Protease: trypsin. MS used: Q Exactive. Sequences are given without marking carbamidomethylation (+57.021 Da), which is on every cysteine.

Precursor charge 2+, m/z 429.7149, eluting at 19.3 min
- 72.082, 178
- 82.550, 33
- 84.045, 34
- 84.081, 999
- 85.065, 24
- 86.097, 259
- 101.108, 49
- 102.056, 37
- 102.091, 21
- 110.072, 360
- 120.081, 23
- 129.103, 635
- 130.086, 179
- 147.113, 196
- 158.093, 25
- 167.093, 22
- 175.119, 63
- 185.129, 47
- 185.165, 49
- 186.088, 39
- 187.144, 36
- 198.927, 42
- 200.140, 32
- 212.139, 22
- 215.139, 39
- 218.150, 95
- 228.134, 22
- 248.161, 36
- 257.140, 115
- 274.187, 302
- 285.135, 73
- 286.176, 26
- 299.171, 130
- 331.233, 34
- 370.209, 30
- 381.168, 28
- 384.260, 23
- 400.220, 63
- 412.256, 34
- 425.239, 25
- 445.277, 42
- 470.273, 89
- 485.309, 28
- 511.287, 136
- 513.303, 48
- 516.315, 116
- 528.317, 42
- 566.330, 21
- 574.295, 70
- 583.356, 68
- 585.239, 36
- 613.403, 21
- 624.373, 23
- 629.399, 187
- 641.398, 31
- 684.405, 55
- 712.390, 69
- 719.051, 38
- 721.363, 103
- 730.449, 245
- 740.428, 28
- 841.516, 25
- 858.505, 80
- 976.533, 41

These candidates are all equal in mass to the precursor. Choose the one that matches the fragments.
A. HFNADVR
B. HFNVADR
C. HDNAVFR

Answer: A

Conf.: probable, 95%
Peak labels: V immonium 72.082, H immonium 110.072, F immonium 120.081, y1-NH3+ 158.093, y1+ 175.119, a2+ 257.140, y2+ 274.187, b2+ 285.135, b3-H2O+ 381.168, y5+ 574.295, b5+ 585.239, y6+ 721.363
Another precursor seems to contribute: KTLANIAK/2 at m/z 429.77, with y1+ 147.113, y2+ 218.150, y3+ 331.233, y4+ 445.277, y5+ 516.315, b5+ 528.317, y6+ 629.399, b6+ 641.398, y7+ 730.449